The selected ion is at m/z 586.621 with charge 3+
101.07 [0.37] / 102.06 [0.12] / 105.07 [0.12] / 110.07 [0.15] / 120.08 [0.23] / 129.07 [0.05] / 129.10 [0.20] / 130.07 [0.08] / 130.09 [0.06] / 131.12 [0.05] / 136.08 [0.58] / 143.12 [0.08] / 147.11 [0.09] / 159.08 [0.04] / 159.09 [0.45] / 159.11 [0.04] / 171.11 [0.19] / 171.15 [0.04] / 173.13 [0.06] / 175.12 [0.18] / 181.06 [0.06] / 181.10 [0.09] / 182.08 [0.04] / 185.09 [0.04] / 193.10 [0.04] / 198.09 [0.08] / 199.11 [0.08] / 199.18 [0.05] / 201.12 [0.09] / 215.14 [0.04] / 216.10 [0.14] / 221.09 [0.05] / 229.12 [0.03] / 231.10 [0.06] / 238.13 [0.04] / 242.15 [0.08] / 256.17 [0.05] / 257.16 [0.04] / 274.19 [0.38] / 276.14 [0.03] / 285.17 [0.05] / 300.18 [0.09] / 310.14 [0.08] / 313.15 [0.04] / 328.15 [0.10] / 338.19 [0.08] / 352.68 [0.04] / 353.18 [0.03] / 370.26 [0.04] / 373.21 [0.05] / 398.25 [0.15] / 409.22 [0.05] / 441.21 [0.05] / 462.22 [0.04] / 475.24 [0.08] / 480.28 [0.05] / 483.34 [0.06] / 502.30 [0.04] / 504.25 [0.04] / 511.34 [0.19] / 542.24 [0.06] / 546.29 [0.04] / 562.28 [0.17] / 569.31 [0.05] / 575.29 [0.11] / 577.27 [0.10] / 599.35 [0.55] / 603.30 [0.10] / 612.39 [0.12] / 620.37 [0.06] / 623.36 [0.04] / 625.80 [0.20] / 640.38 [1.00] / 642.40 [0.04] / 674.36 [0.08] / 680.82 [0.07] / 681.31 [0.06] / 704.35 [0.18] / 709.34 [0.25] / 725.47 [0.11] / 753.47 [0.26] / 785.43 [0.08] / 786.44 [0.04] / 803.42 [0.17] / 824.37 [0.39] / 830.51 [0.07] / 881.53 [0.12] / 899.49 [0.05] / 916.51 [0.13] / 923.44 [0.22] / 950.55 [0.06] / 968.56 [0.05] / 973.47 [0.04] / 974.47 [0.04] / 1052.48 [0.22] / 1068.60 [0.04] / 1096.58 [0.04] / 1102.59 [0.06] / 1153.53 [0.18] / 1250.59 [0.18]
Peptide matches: {"YGTGNYWLVTGHYAR": "99%"}
Modified residues: none; Molecular formula: C82H112N22O22; Calculated monoisotopic mass: 1756.8322 Da; Matched intensity: 19%; Bonds covered: 9 of 14; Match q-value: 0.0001; Species: Saccharomyces cerevisiae; Residues the ladder does not order: Y1-G2, T3-Y6, Y13-A14
Fragment ions:
mz,ion
175.12,y1 +R
409.22,y3 +YA
546.29,y4 +H
603.30,y5 +G
704.35,y6 +T
352.68,y6++
803.42,y7 +V
916.51,y8 +L
1102.59,y9 +W
221.09,b2 +YG
899.49,y8-NH3
193.10,a2
110.07,imm. H
136.08,imm. Y
159.09,imm. W

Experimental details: The sample was taken from Saccharomyces cerevisiae. Sample conditions: material: mitochondria; genotype: wild type; method: Orbitrap Exploris 480, DDA positive mode. The proteins had been digested by trypsin. Fragmentation method: HCD.